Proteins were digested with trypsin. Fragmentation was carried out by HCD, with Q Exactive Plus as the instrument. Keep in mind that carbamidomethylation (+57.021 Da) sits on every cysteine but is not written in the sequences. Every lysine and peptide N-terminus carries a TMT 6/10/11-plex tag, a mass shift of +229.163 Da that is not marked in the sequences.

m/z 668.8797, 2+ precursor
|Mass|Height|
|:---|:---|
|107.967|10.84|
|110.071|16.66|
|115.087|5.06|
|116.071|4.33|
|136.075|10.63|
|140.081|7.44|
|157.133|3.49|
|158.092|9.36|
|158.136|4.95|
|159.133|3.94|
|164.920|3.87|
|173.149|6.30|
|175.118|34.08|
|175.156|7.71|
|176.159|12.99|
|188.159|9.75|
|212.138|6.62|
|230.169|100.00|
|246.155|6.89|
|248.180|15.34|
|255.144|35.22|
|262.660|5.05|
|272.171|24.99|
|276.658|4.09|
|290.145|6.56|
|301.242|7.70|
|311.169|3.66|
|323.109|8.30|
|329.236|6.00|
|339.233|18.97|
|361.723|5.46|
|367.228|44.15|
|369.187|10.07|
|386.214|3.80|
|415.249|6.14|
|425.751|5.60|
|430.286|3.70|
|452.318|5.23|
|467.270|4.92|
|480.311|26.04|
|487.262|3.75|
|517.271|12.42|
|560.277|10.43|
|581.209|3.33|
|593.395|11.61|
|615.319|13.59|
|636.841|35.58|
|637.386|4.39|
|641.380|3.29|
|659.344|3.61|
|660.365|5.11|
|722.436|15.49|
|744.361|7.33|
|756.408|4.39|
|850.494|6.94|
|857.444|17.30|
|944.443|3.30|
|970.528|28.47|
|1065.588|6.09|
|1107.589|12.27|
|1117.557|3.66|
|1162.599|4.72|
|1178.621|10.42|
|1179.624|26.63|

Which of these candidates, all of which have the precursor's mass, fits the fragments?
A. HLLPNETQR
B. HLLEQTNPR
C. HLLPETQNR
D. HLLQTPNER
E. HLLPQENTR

HLLEQTNPR, candidate B. The matched b and y ions number 8 for A, 16 for B, 7 for C, 7 for D and 7 for E.

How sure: secure, 99%
Ion assignments:
ion	m/z
imm. H	110.07
y1-NH3	158.09
y1	175.12
whole tag	230.17
y2-NH3	255.14
y2	272.17
a1	339.23
b4++	361.72
b1	367.23
y3-NH3	369.19
y3	386.21
b5++	425.75
a2	452.32
b6-H2O++	467.27
b2	480.31
y4	487.26
b3	593.40
y5	615.32
prec-NH3++	660.37
b4	722.44
y6	744.36
b5	850.49
y7	857.44
y8	970.53
b7	1065.59